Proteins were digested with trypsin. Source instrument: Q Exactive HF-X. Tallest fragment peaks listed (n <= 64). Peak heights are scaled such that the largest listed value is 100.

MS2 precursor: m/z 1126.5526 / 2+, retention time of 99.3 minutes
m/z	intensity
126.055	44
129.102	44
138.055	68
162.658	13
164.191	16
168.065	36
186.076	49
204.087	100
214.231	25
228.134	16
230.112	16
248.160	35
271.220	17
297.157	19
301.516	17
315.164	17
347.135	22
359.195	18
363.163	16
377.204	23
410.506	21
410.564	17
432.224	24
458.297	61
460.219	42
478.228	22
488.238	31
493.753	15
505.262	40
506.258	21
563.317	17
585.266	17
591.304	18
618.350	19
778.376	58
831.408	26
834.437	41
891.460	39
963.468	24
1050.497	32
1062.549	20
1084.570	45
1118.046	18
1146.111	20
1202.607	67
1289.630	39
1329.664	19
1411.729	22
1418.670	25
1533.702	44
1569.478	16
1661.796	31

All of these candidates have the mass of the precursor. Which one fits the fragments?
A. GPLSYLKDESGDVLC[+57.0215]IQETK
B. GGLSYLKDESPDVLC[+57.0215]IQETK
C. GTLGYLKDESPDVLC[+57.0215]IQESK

The answer is B.

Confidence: good
Ions assigned:
1202.607 → y10
778.376 → y6
1533.702 → y13
129.102 → y1-H2O
460.219 → b5-H2O
834.437 → b8
505.262 → y4
1289.630 → y11
891.460 → y7
248.160 → y2
1050.497 → b10
488.238 → y4-NH3
1661.796 → y14
831.408 → y14^2
1418.670 → y12
963.468 → b9
377.204 → y3
478.228 → b5
297.157 → b4-H2O
618.350 → y5
359.195 → y3-H2O
1118.046 → precursor-NH3^2
591.304 → b6
585.266 → internal PDVLC[+57.0215]
563.317 → a6
315.164 → b4
228.134 → b3